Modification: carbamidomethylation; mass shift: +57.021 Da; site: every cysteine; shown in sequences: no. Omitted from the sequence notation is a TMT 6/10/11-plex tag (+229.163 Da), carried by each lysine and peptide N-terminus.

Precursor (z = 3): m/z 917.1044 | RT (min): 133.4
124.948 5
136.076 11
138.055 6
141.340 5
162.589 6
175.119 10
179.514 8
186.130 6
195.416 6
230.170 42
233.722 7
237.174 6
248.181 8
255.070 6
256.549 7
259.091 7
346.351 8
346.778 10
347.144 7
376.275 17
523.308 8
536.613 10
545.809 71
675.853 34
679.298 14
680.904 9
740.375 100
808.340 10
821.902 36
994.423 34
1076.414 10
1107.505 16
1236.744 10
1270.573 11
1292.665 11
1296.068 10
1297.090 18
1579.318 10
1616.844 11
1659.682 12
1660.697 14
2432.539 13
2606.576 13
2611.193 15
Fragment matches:
- 175.119: y1 +R
- 679.298: y6
- 808.340: y7 +E
- 994.423: y8 +W
- 1107.505: y9 +I
- 1270.573: y10 +Y
- 1659.682: y13 +MEE
- 545.809: b6++
- 675.853: b8++ +ME
- 740.375: b9++ +E
- 821.902: b10++ +Y
- 259.091: EE internal
- 136.076: imm. Y
- 230.170: tag ion
- 1660.697: y13 iso1
First choice: SKTEADMEEYIWENSSSER
Reliability: 0.90
Could also be: -
Modified residues: only the fixed ones
Theoretical neutral mass: 2748.2954 Da
Mass error: -1.5 ppm
Explained intensity: 61%

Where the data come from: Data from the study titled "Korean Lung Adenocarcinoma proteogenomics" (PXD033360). Biological source: Homo sapiens. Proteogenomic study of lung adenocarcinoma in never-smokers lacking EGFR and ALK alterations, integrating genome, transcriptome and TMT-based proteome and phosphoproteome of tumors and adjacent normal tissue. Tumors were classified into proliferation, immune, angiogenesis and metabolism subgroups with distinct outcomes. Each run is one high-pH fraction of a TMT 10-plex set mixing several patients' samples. Sample details: material: lung tissue; clinical group: never-smoker lung adenocarcinoma without EGFR or ALK alteration; extract: tryptic peptides, high-pH reversed-phase fraction, global proteome; fraction: 12. enzyme=trypsin. Fragment spectra were generated by HCD and measured on Q Exactive.